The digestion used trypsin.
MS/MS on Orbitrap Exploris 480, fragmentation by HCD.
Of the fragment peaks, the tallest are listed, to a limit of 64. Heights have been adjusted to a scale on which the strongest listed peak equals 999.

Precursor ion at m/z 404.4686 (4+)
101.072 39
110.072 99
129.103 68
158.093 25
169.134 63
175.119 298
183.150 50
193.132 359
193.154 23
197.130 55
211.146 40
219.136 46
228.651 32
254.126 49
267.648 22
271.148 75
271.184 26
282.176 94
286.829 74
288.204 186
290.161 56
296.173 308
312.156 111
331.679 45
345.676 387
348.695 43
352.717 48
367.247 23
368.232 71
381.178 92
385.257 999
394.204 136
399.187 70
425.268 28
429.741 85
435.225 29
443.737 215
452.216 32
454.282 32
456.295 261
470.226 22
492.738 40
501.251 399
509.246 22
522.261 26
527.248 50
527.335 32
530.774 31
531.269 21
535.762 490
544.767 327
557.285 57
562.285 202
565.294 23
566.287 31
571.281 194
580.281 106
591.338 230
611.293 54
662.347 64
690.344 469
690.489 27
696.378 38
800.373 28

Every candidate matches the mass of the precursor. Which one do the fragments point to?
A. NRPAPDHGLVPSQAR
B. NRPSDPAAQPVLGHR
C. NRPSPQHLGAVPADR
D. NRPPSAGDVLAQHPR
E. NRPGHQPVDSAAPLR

Answer E: NRPGHQPVDSAAPLR.

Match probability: 0.99
Peak annotations: 101.07 imm. Q; 110.07 imm. H; 158.09 y1-NH3; 169.13 internal PV-CO; 175.12 y1; 183.15 internal PL-CO; 193.13 y3²⁺; 197.13 internal PV; 211.15 internal PL; 228.65 y4²⁺; 254.13 b2-NH3; 288.20 y2; 312.16 internal PVD; 345.68 b6²⁺; 367.25 y3-H2O; 368.23 y3-NH3; 385.26 y3; 394.20 b7²⁺; 399.19 internal PVDS; 435.23 b8-NH3²⁺; 443.74 b8²⁺; 456.30 y4; 470.23 internal PVDSA; 492.74 b9-NH3²⁺; 501.25 b9²⁺; 527.34 y5; 535.76 b10-H2O²⁺; 544.77 b10²⁺; 562.29 b5; 571.28 b11-H2O²⁺; 580.28 b11²⁺; 662.35 a6; 690.34 b6